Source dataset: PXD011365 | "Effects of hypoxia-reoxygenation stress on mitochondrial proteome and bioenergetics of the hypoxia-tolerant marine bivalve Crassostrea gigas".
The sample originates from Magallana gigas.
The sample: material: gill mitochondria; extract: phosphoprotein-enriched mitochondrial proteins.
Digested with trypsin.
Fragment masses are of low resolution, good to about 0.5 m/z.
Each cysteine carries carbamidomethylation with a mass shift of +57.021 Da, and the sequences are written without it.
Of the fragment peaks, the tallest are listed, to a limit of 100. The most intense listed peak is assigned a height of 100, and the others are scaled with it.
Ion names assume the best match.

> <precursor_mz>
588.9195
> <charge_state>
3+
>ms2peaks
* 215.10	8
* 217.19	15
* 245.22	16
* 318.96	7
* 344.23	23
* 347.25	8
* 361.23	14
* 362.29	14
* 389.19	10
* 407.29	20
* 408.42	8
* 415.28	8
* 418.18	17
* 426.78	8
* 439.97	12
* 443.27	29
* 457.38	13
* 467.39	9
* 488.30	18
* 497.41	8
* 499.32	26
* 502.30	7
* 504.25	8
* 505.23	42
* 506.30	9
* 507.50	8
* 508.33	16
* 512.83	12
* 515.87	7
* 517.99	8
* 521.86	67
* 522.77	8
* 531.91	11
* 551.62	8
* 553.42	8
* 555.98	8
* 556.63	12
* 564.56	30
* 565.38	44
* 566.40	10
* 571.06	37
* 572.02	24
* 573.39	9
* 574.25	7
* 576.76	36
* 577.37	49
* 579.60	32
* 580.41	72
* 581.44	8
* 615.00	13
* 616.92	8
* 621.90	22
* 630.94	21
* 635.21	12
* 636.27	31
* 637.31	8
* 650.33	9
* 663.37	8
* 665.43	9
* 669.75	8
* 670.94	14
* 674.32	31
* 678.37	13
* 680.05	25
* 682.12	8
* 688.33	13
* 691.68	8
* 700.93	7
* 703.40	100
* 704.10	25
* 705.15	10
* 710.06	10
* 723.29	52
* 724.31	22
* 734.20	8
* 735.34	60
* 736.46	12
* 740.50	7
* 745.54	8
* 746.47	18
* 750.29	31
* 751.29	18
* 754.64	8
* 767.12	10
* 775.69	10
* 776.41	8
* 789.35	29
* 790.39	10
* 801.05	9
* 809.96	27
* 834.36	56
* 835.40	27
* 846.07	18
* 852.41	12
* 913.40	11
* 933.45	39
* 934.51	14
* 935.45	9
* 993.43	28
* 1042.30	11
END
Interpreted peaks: y3 at 347.25; y4 at 418.18; y5 at 505.23; y6 at 636.27; y7 at 723.29; y7²⁺ at 362.29; y8 at 852.41; y8²⁺ at 426.78; y9²⁺ at 508.33; y12²⁺ at 680.05; b3 at 407.29; b4 at 504.25; b5 at 635.21; b6 at 750.29; b7 at 913.40; b7²⁺ at 457.38; b8 at 1042.30; b8²⁺ at 521.86; b9²⁺ at 565.38; b10²⁺ at 630.94; b11²⁺ at 674.32; b12²⁺ at 710.06; b13²⁺ at 745.54; b3-H2O at 389.19; b12-H2O²⁺ at 700.93; b14²⁺ or y14-H2O²⁺ at 809.96; y5 isotope at 506.30; y6 isotope at 637.31; y7 isotope at 724.31; b6 isotope at 751.29
Rank 1: KDYPMDYESMSAAEK, probability 99%
PTMs: none
Residues whose order the peaks leave open: K1-Y3, E14-K15